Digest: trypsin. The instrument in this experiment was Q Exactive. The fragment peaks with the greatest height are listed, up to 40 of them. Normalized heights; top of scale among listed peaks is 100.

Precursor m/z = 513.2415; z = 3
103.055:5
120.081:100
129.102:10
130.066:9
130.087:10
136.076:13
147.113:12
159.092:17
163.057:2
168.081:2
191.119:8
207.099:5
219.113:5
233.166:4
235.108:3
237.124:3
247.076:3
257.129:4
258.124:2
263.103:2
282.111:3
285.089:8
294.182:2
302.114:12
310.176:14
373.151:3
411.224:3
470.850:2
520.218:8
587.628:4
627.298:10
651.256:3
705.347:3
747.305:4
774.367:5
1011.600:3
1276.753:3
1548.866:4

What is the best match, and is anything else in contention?
FAWDMLFDTTYK
Probability correct: 99%

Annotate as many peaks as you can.
120.081: immonium F
129.102: y_1-H2O
130.087: y_1-NH3
136.076: immonium Y
147.113: y_1
159.092: immonium W
191.119: a_2
219.113: b_2
235.108: int. FD-CO
247.076: int. DM
258.124: int. AW
263.103: int. FD
302.114: int. WD
310.176: y_2
373.151: int. AWD
411.224: y_3
520.218: b_4
627.298: y_5
651.256: b_5
774.367: y_6

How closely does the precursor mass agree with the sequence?
Calc. m/z 513.2392, error +4.4 ppm.

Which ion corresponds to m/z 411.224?
The peak at m/z 411.224 is assigned to y_3, which represents the last 3 residues (TYK), charge 1+.

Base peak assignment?
m/z 120.081: immonium F, the immonium ion of phenylalanine.

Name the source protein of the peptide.
Major surface protein (FUT82_13720, A0AAE6IVI7, Treponema phagedenis), residues 411 to 422; the same sequence is also encoded elsewhere (other genes: 1).